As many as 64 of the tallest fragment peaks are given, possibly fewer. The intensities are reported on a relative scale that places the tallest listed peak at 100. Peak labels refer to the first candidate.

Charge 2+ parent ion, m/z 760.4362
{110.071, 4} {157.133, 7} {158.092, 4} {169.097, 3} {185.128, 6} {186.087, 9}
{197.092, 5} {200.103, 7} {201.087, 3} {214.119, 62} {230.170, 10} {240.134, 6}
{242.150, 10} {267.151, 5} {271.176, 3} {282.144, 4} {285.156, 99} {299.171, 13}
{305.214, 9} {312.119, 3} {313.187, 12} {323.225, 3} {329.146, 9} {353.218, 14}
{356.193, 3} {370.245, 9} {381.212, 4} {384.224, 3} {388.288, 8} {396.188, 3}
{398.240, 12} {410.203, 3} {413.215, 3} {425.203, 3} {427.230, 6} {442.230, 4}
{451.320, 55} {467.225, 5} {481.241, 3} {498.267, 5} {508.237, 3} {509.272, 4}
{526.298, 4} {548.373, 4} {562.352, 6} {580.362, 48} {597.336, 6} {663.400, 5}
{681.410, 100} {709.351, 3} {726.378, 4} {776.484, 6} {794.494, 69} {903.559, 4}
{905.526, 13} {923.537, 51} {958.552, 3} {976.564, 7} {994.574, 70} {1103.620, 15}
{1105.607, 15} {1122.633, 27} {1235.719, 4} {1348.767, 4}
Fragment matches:
* 451.320 = y1+
* 580.362 = y2+
* 681.410 = y3+
* 794.494 = y4+
* 923.537 = y5+
* 994.574 = y6+
* 1122.633 = y7+
* 1235.719 = y8+
* 214.119 = b2+
* 285.156 = b3+
* 398.240 = b4+
* 526.298 = b5+
* 597.336 = b6+
* 726.378 = b7+
* 562.352 = y2-H2O+
* 663.400 = y3-H2O+
* 776.484 = y4-H2O+
* 905.526 = y5-H2O+
* 976.564 = y6-H2O+
* 1105.607 = y7-NH3+
* 197.092 = b2-NH3+
* 381.212 = b4-NH3+
* 509.272 = b5-NH3+
* 709.351 = b7-NH3+
* 370.245 = a4+
* 157.133 = internal AL-CO
* 158.092 = internal NA-CO
* 185.128 = internal AL
* 186.087 = internal NA
* 200.103 = internal QA
* 201.087 = internal AE
* 242.150 = internal LQ
* 299.171 = internal NAL
* 313.187 = internal ALQ
* 329.146 = internal QAE
* 384.224 = internal ALQA
* 427.230 = internal NALQ
* 442.230 = internal LQAE
* 305.214 = whole tag
Peptide call: VNALQAELTEK(tmtpro), probability 99%
PTMs: a TMTpro tag on K11
Precursor error: +0.0 ppm
Backbone bonds with an ion: 9 of 10
Observed mass: 1518.858 Da

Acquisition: The sample is from Rattus norvegicus. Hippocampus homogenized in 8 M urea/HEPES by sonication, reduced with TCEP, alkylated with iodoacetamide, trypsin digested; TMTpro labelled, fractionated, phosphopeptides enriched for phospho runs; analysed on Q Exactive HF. Conditions of this sample: material: hippocampus; time: young adult (8 weeks old at start); tmt mix: ethanol gavage and water gavage rats; fraction: 14. The peptides result from digestion with trypsin. For these measurements the instrument was Q Exactive HF.